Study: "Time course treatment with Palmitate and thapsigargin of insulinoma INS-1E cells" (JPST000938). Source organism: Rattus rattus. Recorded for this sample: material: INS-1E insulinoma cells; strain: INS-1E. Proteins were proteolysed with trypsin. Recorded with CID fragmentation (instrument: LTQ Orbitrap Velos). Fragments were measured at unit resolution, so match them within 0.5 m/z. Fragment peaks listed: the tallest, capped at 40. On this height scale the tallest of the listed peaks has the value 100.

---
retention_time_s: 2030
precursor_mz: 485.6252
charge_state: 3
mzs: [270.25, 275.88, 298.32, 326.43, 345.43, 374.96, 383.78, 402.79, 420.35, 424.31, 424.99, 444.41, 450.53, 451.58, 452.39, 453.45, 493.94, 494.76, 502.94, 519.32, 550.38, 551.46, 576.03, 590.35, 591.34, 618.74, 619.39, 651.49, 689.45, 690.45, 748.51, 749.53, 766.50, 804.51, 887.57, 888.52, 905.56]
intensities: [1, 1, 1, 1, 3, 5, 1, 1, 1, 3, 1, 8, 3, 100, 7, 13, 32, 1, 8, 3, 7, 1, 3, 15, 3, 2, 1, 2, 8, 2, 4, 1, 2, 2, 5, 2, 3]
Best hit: (itraq8)-DVAVDTVK(itraq8)
ID confidence: 0.99
Runners-up: none
Backbone bonds with an ion: 6 of 7
Source protein: Synaptojanin-1 (Synj1, Q62910)
Protein positions: 652-659
Neutral mass: 1453.854 Da
Peaks accounted for: 345.43 -> b4²⁺, 374.96 -> y4-H2O²⁺, 424.31 -> y5-H2O²⁺, 444.41 -> b6-H2O²⁺, 451.58 -> y1, 452.39 -> y1 13C, 453.45 -> b6²⁺, 493.94 -> b7-H2O²⁺, 502.94 -> b7²⁺, 519.32 -> b2, 550.38 -> y2, 551.46 -> y2 13C, 590.35 -> b3, 591.34 -> b3 13C, 689.45 -> b4, 690.45 -> b4 13C, 748.51 -> y4-H2O, 749.53 -> y4-H2O 13C, 766.50 -> y4, 804.51 -> b5, 887.57 -> b6-H2O, 888.52 -> b6-H2O 13C, 905.56 -> b6